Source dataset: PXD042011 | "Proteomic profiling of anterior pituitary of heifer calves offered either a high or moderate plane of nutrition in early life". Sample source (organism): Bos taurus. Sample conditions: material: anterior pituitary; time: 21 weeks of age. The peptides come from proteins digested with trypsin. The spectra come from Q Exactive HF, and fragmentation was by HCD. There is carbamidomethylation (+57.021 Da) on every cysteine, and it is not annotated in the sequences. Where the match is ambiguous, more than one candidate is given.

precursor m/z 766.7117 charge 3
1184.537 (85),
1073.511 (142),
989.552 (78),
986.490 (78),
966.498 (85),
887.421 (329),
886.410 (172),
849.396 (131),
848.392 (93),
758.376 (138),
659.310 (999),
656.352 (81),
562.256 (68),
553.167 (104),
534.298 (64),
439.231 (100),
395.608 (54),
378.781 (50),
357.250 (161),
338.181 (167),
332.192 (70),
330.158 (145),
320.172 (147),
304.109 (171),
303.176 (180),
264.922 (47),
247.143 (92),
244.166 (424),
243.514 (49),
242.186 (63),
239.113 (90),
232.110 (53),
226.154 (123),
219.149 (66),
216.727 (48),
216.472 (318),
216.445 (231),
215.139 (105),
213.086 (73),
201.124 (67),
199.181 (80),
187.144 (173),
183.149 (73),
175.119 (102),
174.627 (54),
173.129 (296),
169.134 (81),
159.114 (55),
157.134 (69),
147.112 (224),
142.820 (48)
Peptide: ALKPPCDLAMQSVEVPGSDGAR (90%)
Modified residues: only the fixed ones
Chemical formula: C96H160N28O33S2
Theoretical neutral mass: 2297.1144 Da
Cleavages seen: 9 of 21
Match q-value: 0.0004
Matched peaks: 157.13 (a2), 175.12 (y1), 303.18 (y3), 330.16 (y7++), 439.23 (b8-H2O++), 562.26 (y6), 659.31 (y7), 758.38 (y8), 887.42 (y9), 966.50 (b9), 986.49 (y10), 1073.51 (y11), 1184.54 (y12-NH3)